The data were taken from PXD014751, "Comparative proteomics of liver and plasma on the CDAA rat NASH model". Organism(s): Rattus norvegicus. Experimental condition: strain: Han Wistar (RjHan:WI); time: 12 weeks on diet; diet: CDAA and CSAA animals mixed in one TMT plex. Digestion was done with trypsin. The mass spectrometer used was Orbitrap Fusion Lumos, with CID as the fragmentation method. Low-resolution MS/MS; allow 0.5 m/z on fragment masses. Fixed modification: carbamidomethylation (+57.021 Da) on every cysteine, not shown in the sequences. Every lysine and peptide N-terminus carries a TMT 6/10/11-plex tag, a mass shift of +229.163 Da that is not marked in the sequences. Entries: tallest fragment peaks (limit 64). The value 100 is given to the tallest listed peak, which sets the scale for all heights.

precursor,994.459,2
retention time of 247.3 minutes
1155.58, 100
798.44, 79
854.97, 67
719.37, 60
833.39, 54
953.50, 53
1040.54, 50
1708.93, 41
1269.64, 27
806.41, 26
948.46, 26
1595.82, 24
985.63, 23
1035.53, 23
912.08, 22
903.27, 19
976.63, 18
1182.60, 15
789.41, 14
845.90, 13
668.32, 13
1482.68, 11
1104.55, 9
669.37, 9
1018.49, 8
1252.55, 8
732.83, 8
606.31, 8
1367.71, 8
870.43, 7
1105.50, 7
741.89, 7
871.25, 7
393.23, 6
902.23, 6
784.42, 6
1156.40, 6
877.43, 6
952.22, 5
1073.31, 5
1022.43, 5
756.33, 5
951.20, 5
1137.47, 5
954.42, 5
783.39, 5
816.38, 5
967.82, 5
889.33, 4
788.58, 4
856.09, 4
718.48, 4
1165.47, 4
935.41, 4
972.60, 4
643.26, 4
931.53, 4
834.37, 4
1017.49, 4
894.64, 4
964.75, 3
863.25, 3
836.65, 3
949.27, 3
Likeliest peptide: TCDISFSDPDDLLNF (confidence 0.99)
Chemical formula: C84[13C]4H131N18[15N]O31S; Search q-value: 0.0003; Measured neutral mass: 1986.903 Da; Cleavage: one end was not made by the enzyme; Residues whose order the peaks leave open: T1-D3, P9-D10, N14-F15
Ion assignments:
ion	m/z
b8	1155.58
b4	719.37
y7	833.39
b6	953.50
b7	1040.54
b13	1708.93
y11	1269.64
b5	806.41
y8	948.46
b12	1595.82
p-H2O++	985.63
y9	1035.53
y10	1182.60
b5-NH3	789.41
b11	1482.68
y9-NH3	1018.49
b9 or y11-NH3	1252.55
b3	606.31
b10	1367.71
y3	393.23
b8 13C	1156.40
b8-H2O	1137.47
b6 13C	954.42
y7-NH3	816.38
b5-H2O	788.58
y6-H2O	718.48
y10-NH3	1165.47
b6-H2O	935.41
y8-NH3	931.53
y7 13C	834.37
y9-H2O	1017.49
y8 13C	949.27